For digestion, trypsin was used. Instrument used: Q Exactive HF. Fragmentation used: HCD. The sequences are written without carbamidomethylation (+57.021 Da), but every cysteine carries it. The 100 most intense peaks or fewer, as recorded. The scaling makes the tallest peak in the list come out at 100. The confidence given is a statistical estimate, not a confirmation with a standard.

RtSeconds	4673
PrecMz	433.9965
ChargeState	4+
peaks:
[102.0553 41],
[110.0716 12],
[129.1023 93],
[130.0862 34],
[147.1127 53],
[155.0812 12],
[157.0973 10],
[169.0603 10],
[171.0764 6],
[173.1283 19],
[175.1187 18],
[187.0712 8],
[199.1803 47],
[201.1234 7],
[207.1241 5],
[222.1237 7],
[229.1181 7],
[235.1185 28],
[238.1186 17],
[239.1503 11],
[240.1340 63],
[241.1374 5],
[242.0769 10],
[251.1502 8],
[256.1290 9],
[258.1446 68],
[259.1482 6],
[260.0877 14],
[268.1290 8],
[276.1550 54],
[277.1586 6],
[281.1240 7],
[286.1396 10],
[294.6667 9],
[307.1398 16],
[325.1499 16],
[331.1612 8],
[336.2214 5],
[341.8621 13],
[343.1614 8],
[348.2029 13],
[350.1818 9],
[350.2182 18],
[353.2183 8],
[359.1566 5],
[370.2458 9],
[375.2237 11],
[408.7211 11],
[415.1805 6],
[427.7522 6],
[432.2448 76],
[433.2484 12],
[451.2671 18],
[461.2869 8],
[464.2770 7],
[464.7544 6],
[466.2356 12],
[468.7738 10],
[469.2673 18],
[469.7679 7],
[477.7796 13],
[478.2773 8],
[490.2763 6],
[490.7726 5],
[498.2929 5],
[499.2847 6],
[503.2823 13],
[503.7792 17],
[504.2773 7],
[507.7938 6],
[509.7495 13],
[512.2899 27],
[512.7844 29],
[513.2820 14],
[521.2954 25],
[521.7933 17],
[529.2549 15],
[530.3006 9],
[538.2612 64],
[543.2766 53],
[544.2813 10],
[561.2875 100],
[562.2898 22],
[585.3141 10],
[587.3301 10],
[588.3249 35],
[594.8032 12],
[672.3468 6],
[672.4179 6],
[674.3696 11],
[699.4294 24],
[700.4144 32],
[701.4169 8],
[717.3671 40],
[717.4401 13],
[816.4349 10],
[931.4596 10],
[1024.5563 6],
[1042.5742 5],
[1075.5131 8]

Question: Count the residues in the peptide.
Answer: Residues: 16.

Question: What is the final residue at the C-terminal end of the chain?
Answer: Lysine, K.

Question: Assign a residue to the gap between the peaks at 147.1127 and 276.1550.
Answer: Difference 129.0423, in line with glutamate (E) (residue mass 129.0426).

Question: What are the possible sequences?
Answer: QKLPHLPGTSIEGVEK (99%)

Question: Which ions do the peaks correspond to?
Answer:
- 102.06: imm E
- 110.07: imm H
- 129.10: y1-H2O
- 130.09: y1-NH3
- 147.11: y1
- 155.08: int(PG)
- 157.10: int(GV)
- 169.06: int(EG-H2O)
- 173.13: int(SI-CO)
- 187.07: int(EG)
- 201.12: int(SI)
- 207.12: int(PH-CO)
- 229.12: int(VE)
- 235.12: int(PH)
- 238.12: int(PGT-H2O)
- 239.15: b2-H2O
- 240.13: b2-NH3
- 241.14: b2-NH3 isotope
- 251.15: int(HL)
- 256.13: int(PGT)
- 258.14: y2-H2O
- 259.15: y2-H2O isotope
- 268.13: int(EGV-H2O)
- 276.16: y2
- 277.16: y2 isotope
- 286.14: int(EGV)
- 343.16: int(PGTS)
- 348.20: int(LPH)
- 350.22: b6-H2O(2+)
- 353.22: b3-NH3
- 370.25: b3
- 375.22: y3
- 415.18: int(EGVE)
- 427.75: b8-NH3(2+)
- 432.24: y4
- 433.25: y4 isotope
- 461.29: int(LPHL)
- 477.78: b9-H2O(2+)
- 478.28: b9-H2O(2+) isotope
- 521.30: b10-H2O(2+)
- 521.79: b10-H2O(2+) isotope
- 530.30: b10(2+)
- 543.28: y5-H2O
- 544.28: y5-H2O isotope
- 561.29: y5
- 562.29: y5 isotope
- 587.33: b5-NH3
- 674.37: y6
- 699.43: b6-H2O
- 700.41: b6-NH3
- 701.42: b6-NH3 isotope
- 717.44: b6
- 1042.57: b10-NH3
Looks chimeric with: LIGSDVEHYIR/3 at m/z 434.57, with y1 175.12, y3 451.27, y4 588.32, y5 717.37, y6 816.43, y7 931.46, y9 1075.51